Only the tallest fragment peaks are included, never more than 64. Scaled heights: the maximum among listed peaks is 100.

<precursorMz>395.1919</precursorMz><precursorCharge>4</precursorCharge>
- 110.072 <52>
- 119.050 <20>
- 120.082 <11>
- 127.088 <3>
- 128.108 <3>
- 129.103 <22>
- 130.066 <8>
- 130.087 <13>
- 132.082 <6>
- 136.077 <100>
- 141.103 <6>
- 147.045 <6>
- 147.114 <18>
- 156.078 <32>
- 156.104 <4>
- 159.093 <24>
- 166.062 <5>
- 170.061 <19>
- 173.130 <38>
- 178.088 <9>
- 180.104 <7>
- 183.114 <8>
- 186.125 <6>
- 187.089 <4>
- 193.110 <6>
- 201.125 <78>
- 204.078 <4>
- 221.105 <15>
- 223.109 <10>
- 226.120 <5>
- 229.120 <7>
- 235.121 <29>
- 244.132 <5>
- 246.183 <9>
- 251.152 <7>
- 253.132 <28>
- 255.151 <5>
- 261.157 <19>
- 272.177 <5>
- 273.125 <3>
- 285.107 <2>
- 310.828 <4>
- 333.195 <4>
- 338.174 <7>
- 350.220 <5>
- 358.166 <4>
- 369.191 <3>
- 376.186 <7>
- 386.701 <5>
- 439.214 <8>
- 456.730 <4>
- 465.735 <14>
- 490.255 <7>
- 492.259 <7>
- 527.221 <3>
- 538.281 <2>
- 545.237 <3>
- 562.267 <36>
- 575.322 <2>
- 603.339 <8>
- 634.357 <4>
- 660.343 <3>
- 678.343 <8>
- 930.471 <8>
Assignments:
- y1, 156.08
- y2, 253.13
- y3, 439.21
- y4, 538.28
- y5 2+, 338.17
- y8, 930.47
- y8 2+, 465.74
- y8 3+, 310.83
- y2-H2O, 235.12
- y8-H2O 2+, 456.73
- a2, 223.11
- internal-PGTHV, 492.26
- internal-PGTHVW, 678.34
- immonium H, 110.07
- immonium Y, 136.08
- immonium W, 159.09
Suggested sequence: YSIM(+15.99)HPGTHVWPH 99%
Modified residues: oxidation on M4
Monoisotopic mass: 1576.7245 Da
Explained intensity: 41%
Backbone bonds with an ion: 6 of 12
Organism: Homo sapiens

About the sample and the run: Sample from Homo sapiens. Recorded for this sample: material: cell line. Fragmentation method: HCD.